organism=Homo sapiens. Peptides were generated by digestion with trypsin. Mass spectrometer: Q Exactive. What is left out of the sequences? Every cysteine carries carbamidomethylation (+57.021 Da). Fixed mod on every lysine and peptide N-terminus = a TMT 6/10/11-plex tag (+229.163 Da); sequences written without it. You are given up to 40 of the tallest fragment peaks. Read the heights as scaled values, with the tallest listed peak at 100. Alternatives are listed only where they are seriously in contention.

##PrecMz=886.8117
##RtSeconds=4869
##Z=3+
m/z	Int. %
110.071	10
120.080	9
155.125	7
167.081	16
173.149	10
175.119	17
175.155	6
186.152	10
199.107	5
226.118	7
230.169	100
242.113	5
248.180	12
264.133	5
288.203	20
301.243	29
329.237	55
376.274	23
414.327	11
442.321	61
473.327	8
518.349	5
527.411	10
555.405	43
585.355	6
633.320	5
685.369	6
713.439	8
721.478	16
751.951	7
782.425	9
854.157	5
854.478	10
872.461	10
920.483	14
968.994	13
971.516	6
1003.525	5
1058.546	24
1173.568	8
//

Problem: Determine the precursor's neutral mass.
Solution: Neutral mass = 3 × (m/z − 1.00728) = 2657.413 Da.

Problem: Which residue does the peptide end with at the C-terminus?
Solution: R, arginine.

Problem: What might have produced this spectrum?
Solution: VIIPS[+79.9663]PPKDDSPQLSEELR
Estimated probability: 0.99

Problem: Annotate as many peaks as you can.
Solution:
ion	m/z
y1+	175.12
y2+	288.20
y5+	633.32
y8+	971.52
y9+	1058.55
y10+	1173.57
y14++	920.48
b1+	329.24
b2+	442.32
b3+	555.41
y16-H3PO4++	1003.53
b5-H3PO4+	721.48
b10-H3PO4++	751.95
a1+	301.24
a2+	414.33
a3+	527.41
precursor-H3PO4+++	854.16
internal PQ	226.12
internal PKDD	685.37
internal PPKDD	782.43
tag ion	230.17

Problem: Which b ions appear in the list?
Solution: b1, b2 and b3.

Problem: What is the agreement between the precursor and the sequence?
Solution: Theoretical m/z = 886.8100, thus error = +1.9 ppm.

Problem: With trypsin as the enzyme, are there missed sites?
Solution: 1 (after K8).